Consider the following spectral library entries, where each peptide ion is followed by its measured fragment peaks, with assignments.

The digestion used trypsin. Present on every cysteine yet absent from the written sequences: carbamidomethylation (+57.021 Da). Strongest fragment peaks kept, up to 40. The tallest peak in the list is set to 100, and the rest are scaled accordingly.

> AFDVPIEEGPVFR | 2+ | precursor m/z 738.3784
219.11	7	b2
319.16	4	?
334.14	45	b3
357.14	5	?
362.18	4	?
405.21	12	a4
410.28	7	?
433.21	10	b4
522.79	8	?
555.28	4	?
575.33	8	y5
613.82	6	?
634.30	11	?
643.33	4	?
644.30	4	?
677.85	4	?
705.37	4	?
747.39	16	?
771.41	4	?
772.43	7	?
815.39	11	y7-H2O
833.43	4	y7
834.45	5	?
860.47	5	?
905.47	6	?
908.44	4	?
917.49	27	?
946.50	9	y8
988.52	16	?
1043.54	37	?
1043.55	22	y9
1044.55	100	?
1127.58	5	?
1127.58	6	?
1128.55	4	?
1142.59	4	?
1258.65	9	?
1297.66	6	?
1476.77	20	?
1695.80	4	?
Assignment confidence: 99%

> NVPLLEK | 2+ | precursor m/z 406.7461
141.10	2	?
173.13	2	?
186.13	17	a2
187.12	4	?
190.10	2	?
211.14	6	internal PL
214.12	7	b2
215.11	2	?
228.11	2	?
258.15	3	y2-H2O
276.16	3	y2
279.10	3	?
300.69	3	?
324.24	2	?
340.20	2	?
389.23	7	y3
398.24	4	precursor-NH3^2
453.28	5	?
476.23	12	?
502.33	7	y4
519.26	4	?
571.31	2	?
589.30	5	?
599.37	100	y5
601.28	2	?
604.33	2	?
617.35	8	?
632.35	5	?
745.41	2	?
812.46	9	?
838.47	1	?
907.44	1	?
Assignment confidence: 98%

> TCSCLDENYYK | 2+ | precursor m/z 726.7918
119.08	7	?
147.12	3	y1
171.08	3	?
210.03	3	?
227.05	7	?
234.09	11	a2
258.11	9	?
262.09	30	b2
310.18	11	y2
349.13	3	?
359.13	3	?
400.13	3	?
473.24	9	y3
509.17	3	?
587.27	11	y4
594.24	4	a5
614.32	5	?
622.23	6	b5
662.84	8	?
672.27	6	?
716.33	9	y5
795.31	3	?
831.36	24	y6
832.91	3	?
833.43	3	?
865.31	4	?
882.32	3	?
918.48	3	?
944.44	14	y7
1033.55	3	?
1034.43	3	?
1039.50	2	?
1104.46	23	y8
1130.59	4	?
1174.48	4	y9-NH3
1187.53	3	?
1191.49	100	y9
1227.60	2	?
1351.53	9	y10
1434.59	14	?
Assignment confidence: 99%

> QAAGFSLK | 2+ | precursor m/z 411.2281
113.07	2	?
120.07	5	?
129.10	3	y1-H2O
130.09	5	y1-NH3
147.11	2	?
154.09	3	?
172.10	6	a2
182.09	2	b2-H2O
183.07	2	?
288.20	3	?
310.15	3	b4-H2O
311.14	5	b4-NH3
311.67	3	?
327.08	5	?
347.23	20	y3
363.17	4	?
369.12	5	?
398.21	5	?
430.21	6	?
457.23	4	b5-H2O
458.20	5	b5-NH3
494.29	3	y4
495.27	3	?
514.25	4	?
526.24	6	?
544.25	4	b6-H2O
546.28	4	?
551.32	24	y5
575.32	2	?
609.35	2	?
622.35	21	y6
639.32	2	?
658.34	2	?
662.35	2	?
663.39	14	?
663.39	3	?
676.34	2	?
693.41	8	y7
803.44	100	?
821.45	32	precursor
Assignment confidence: 99%

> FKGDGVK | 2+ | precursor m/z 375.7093
120.08	2	immonium F
129.10	9	y1-H2O
130.10	2	?
147.11	2	y1
240.13	2	?
276.17	2	b2
283.15	4	?
285.17	2	?
302.17	3	y6^2
303.20	4	y3
319.19	2	?
323.69	2	?
340.19	3	?
367.17	5	?
429.24	3	?
448.22	2	b4
449.21	2	?
457.24	4	y5-H2O
459.27	2	?
475.26	28	y5
487.25	2	?
505.25	2	b5
603.34	10	y6
605.33	2	?
750.42	100	precursor
907.39	1	?
Assignment confidence: 99%